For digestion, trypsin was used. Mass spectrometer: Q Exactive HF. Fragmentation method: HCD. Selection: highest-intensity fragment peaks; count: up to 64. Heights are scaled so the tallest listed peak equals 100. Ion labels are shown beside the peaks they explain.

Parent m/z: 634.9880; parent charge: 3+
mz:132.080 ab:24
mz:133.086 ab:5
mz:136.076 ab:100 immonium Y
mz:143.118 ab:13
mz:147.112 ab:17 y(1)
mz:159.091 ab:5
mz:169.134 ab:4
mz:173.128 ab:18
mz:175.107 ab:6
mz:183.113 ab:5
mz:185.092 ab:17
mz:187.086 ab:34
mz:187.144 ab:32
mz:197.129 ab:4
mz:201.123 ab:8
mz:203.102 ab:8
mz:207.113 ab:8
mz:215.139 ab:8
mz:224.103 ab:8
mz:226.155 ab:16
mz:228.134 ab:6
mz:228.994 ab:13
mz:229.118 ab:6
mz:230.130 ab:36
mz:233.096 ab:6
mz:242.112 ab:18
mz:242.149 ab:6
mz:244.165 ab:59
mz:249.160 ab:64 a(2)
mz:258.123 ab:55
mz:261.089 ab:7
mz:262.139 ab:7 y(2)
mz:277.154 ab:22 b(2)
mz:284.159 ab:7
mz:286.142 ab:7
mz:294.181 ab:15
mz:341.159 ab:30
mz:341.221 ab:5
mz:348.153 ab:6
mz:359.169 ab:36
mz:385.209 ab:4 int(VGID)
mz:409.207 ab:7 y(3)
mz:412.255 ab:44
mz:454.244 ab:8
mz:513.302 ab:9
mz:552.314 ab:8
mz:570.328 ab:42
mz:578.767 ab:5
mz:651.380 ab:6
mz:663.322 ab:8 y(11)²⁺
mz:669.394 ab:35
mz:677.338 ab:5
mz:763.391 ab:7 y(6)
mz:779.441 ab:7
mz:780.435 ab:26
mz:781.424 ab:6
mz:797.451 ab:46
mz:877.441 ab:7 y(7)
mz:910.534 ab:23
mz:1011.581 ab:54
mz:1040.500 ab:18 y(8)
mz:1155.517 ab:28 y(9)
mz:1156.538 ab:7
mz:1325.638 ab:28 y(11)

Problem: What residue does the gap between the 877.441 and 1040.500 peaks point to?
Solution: Difference 163.059, in line with tyrosine (Y) (residue mass 163.063).

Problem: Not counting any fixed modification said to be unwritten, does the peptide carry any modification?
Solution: No, there is none to report.

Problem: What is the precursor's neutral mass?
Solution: 1901.942 Da = 3 × (m/z − 1.00728).

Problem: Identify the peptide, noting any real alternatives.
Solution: IYTTVGIDYNEPKFDK
Probability: 99%